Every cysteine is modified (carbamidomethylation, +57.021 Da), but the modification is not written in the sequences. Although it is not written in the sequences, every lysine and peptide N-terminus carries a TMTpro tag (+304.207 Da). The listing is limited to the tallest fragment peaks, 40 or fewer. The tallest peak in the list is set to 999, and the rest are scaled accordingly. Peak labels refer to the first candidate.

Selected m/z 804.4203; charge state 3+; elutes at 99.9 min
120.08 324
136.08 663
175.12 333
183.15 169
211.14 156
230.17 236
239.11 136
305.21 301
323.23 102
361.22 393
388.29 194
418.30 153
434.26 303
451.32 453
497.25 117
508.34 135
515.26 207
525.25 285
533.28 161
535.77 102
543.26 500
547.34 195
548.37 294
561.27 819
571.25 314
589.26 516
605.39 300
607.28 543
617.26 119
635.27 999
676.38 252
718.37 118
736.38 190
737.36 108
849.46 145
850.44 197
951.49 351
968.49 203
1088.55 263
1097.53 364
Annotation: 175.12 (y1 +R), 361.22 (y3 +SV), 737.36 (y6 +NFD), 850.44 (y7 +L), 951.49 (y8 +T), 1088.55 (y9 +H), 434.26 (b1 +E), 547.34 (b2 +I), 676.38 (b3 +E), 968.49 (b5 +EY), 1097.53 (b6 +E), 535.77 (y9-H2O²⁺), 120.08 (F immonium), 136.08 (Y immonium), 305.21 (intact tag)
Putative IDs:
* EIEEYELLHTLNFDSVR - firm
Modifications: only the fixed ones
Formula: C102[13C]7H168N24[15N]2O35
Calculated monoisotopic mass: 2410.2341 Da
Share of listed intensity explained: 37%
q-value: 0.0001
Taxon: Rattus norvegicus
Measured neutral mass: 2410.239 Da
Stretches of unproven order: E4-Y5, N12-D14, S15-V16

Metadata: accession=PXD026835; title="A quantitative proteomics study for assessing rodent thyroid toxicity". Sample from Rattus norvegicus. Experimental condition: strain: Wistar (RjHan:WI), male; material: liver; fraction: 2. The digesting enzyme was trypsin. Acquired on Q Exactive HF with HCD.